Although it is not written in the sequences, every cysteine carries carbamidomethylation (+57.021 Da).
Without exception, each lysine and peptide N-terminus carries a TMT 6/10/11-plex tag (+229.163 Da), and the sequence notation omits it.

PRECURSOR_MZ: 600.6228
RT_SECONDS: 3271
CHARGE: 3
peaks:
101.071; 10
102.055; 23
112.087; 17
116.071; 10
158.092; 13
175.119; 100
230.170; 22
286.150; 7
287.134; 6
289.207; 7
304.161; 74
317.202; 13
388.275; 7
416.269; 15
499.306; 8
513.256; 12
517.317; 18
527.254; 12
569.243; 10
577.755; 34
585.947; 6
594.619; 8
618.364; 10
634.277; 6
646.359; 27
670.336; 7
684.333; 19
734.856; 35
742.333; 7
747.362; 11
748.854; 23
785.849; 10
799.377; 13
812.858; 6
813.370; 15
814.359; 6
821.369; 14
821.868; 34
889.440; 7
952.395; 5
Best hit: SVTEQGAELSNEER + a sodium ion in place of a proton (+21.982 Da) (site open) (0.90)
Neutral mass: 1798.847 Da
Fragment annotation: 175.12 y1 +R, 304.16 y2 +E, 634.28 y5 +SNE, 747.36 y6 +L, 577.76 y10²⁺, 742.33 y13²⁺ +VTE, 317.20 b1 +S, 416.27 b2 +V, 517.32 b3 +T, 646.36 b4 +E, 158.09 y1-NH3, 286.15 y2-H2O, 287.13 y2-NH3, 952.40 y8-NH3, 569.24 y10-NH3²⁺, 499.31 b3-H2O, 289.21 a1, 388.28 a2, 618.36 a4, 594.62 precursor-H2O³⁺, 101.07 Imm-Q, 102.06 Imm-E, 112.09 Imm-R-NH3, 230.17 tag ion

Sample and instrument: The sample under study is from Mus musculus. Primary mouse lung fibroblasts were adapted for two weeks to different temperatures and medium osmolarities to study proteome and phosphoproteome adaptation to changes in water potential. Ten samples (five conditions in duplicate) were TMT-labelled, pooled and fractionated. Protease for the digest: trypsin. Instrument = Q Exactive; fragmentation = HCD.